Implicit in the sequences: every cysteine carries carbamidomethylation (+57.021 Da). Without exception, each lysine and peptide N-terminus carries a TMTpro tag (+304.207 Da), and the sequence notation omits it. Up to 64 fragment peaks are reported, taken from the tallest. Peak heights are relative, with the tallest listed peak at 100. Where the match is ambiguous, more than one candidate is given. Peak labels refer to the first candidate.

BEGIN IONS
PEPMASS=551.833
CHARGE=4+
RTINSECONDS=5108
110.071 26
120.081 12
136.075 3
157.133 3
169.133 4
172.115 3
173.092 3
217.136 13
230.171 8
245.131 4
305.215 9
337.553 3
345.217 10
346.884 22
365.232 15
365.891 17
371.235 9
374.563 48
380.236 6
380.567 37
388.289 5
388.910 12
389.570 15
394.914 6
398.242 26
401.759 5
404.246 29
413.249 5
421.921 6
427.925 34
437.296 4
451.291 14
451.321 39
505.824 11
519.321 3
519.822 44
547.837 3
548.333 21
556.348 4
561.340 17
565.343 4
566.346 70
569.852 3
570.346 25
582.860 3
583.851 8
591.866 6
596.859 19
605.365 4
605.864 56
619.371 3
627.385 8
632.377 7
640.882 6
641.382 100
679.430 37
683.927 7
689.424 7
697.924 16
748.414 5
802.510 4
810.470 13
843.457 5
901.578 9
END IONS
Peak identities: 451.321 -> y1 +K; 566.346 -> y2 +D; 679.430 -> y3 +L; 810.470 -> y4 +M; 689.424 -> b3 +RLD; 345.217 -> b3++; 802.510 -> b4 +L; 401.759 -> b4++; 901.578 -> b5 +V; 451.291 -> b5++; 519.822 -> b6++ +H; 346.884 -> b6+++; 570.346 -> b7++ +T; 380.567 -> b7+++; 605.864 -> b8++ +A; 404.246 -> b8+++; 641.382 -> b9++ +A; 427.925 -> b9+++; 697.924 -> b10++ +L; 548.333 -> y2-H2O; 561.340 -> b7-H2O++; 596.859 -> b8-H2O++; 632.377 -> b9-H2O++; 173.092 -> internal TA; 217.136 -> internal LM-CO; 245.131 -> internal LM; 110.071 -> Imm-H; 305.215 -> intact tag
Peptide: RLDLVHTAALMLDK, probability 99%
Mods: only the fixed ones | Bond coverage: 11 of 13 | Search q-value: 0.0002 | Protein: U5 small nuclear ribonucleoprotein 200 kDa helicase (SNRNP200, O75643) | Organism: Homo sapiens | Residues the ladder does not order: R1-D3

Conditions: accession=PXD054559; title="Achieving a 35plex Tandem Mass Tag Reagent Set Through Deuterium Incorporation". The sample is from Homo sapiens. Recorded for this sample: material: cells. The protease used was trypsin. Fragmented by HCD.